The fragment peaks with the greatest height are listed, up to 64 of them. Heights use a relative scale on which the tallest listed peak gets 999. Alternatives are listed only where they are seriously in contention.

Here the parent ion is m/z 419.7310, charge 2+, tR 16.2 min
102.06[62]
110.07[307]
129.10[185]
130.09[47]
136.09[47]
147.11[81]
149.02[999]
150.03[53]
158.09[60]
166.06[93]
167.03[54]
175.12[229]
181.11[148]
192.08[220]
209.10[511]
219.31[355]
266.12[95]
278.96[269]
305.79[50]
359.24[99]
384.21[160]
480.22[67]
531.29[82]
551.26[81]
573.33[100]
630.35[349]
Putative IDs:
  AHVD[Carbamidomethyl]ALR: 0.90
Mods: carbamidomethylation on D4
Molecular formula: C35H59N13O11
Theoretical neutral mass: 837.4457 Da
Intensity explained: 44%
Bonds covered: 6 of 6
Species: Homo sapiens
Measured neutral mass: 837.447 Da
Peak annotations:
175.12	y1
359.24	y3
531.29	y4
630.35	y5
384.21	y6^2
209.10	b2
480.22	b4
551.26	b5
158.09	y1-NH3
181.11	a2
110.07	H immonium

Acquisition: Organism(s): Homo sapiens. Recorded for this sample: material: HDL from plasma; clinical group: hemodialysis, non-diabetic. Digestion was done with trypsin. Mass spectrometer: Q Exactive.